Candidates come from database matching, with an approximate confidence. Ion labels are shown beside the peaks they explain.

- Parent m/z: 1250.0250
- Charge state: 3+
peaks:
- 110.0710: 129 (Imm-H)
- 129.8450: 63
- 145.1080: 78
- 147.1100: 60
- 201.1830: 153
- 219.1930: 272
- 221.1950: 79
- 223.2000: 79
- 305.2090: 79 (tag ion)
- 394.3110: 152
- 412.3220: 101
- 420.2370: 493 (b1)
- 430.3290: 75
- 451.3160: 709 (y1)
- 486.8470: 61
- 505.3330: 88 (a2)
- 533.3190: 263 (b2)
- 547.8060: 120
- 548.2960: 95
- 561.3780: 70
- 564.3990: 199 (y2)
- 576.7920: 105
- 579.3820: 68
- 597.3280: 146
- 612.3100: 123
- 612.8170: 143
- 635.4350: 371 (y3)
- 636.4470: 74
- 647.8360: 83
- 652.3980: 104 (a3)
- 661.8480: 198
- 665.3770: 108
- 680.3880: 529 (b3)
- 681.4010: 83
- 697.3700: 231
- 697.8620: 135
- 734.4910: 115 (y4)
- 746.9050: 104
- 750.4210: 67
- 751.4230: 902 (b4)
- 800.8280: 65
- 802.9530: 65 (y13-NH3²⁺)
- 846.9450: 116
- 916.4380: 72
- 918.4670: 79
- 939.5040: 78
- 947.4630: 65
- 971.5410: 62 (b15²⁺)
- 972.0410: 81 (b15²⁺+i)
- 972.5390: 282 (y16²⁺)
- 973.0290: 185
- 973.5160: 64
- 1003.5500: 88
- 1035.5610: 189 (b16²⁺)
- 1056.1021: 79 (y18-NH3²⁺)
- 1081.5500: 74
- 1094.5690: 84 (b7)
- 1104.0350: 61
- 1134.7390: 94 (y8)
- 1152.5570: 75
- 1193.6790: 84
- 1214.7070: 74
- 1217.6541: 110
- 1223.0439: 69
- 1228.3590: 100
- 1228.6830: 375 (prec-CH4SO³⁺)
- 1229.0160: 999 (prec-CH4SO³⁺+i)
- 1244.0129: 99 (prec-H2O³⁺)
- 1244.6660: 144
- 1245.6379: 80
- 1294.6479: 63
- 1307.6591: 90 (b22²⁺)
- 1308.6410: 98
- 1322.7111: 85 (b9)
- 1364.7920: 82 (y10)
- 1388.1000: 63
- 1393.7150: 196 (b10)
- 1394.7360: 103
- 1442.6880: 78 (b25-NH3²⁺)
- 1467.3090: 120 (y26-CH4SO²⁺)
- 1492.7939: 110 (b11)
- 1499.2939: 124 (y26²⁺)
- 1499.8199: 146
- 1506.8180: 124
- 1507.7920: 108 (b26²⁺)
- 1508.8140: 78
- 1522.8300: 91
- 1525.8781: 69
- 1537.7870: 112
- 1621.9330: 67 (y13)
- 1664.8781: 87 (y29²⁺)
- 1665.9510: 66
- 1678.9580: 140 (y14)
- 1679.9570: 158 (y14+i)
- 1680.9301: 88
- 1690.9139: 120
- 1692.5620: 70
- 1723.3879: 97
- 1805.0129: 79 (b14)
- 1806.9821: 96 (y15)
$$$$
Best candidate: (itraq8)-DLFAPM(ox)VVEAVQALHQGGSLDDLSSLVAIK(itraq8)
Confidence: 0.99
Could also be: -
Modified residues: an iTRAQ 8-plex tag on the N-terminus, oxidation on M6 and an iTRAQ 8-plex tag on K30
Chemical formula: C153[13C]14H275N41[15N]2O51S
Calculated monoisotopic mass: 3747.0378 Da
Precursor mass error: +4.1 ppm
Bond coverage: 18 of 29
Protein's organism: Phaeodactylum tricornutum

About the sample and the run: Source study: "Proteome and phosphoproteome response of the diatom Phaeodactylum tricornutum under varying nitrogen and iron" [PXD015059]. This one is from Phaeodactylum tricornutum. The sample: material: cells. Digested with trypsin. Spectra from LTQ Orbitrap Velos.